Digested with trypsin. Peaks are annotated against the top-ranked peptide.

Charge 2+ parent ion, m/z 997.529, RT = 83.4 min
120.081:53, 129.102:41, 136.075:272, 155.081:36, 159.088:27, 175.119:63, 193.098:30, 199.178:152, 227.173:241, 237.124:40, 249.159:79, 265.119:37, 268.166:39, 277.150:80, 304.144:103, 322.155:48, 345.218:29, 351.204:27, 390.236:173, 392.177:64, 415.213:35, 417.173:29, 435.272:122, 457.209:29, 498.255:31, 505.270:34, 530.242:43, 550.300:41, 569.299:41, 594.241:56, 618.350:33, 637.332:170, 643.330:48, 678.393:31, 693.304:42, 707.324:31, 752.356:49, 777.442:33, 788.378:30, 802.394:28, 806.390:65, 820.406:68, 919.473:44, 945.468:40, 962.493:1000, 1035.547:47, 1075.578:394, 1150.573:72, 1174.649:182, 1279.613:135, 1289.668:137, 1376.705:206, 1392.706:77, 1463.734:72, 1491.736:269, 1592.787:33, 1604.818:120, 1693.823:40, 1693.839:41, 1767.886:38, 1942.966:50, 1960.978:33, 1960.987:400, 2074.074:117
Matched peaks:
175.119  y1 +R
435.272  y3 +IF
550.300  y4 +D
637.332  y5 +S
752.356  y6 +D
962.493  y8 +PL
1075.578  y9 +L
1174.649  y10 +V
1289.668  y11 +D
1376.705  y12 +S
1491.736  y13 +D
1604.818  y14 +L
1767.886  y15 +Y
227.173  b2 +IL
390.236  b3 +Y
618.350  b5 +LD
820.406  b7 +SD
919.473  b8 +V
945.468  y8-NH3
802.394  b7-H2O
199.178  a2
120.081  imm. F
136.075  imm. Y
Plausible peptides:
1. ILYLDSDVLPLDSDIFR	0.99
Molecular formula: C92H144N20O29; Theoretical neutral mass: 1993.0408 Da; Matched intensity: 62%; Bond coverage: 13 of 16; Observed mass: 1993.043 Da; Residues whose order the peaks leave open: P10-L11, I15-F16
Likely interfering peptide: YTGYEGFVLPGLTEAIEDEEVKDFIR (3+, m/z 997.49): b2 265.119, y5 678.393, y8 1035.547, y9 1150.573, y10 1279.613, y11 1392.706, y12 1463.734, y13 1592.787, y14 1693.823, y17 1960.987, y18 2074.074